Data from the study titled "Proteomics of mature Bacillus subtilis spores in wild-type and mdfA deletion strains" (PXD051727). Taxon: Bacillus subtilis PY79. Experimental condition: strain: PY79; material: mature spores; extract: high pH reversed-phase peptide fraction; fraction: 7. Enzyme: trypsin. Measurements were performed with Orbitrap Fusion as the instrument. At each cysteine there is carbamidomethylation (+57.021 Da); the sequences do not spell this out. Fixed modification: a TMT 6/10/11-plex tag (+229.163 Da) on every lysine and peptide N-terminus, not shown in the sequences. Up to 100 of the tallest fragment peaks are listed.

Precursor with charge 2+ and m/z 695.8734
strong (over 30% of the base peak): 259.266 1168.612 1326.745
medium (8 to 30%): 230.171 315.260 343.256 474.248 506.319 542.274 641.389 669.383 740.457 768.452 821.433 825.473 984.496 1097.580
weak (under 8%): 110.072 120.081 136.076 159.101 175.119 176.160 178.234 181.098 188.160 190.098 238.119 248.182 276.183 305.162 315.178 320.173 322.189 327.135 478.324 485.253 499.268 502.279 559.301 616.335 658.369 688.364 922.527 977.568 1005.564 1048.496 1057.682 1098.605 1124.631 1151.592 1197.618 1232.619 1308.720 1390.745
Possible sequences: {"LYYVGPM[Oxidation]FR": "high"}
Modifications: oxidation on M7
Formula: C64[13C]4H100N13[15N]O15S
Calculated monoisotopic mass: 1389.7318 Da
Bonds covered: 8 of 8
Organism: Bacillus subtilis
Neutral mass: 1389.732 Da
Marked peaks:
mz,ion
984.50,y8-64
230.17,intact tag
825.47,b5
669.38,b3
506.32,b2
343.26,b1
768.45,b4
315.26,a1
821.43,y7-64
740.46,a4
641.39,a3
175.12,y1
559.30,y5-64
658.37,y6-64
478.32,a2
1390.75,prec
1005.56,b7-64
305.16,y2-17
322.19,y2
120.08,imm. F
502.28,y4-64
136.08,imm. Y
1048.50,y8
922.53,b6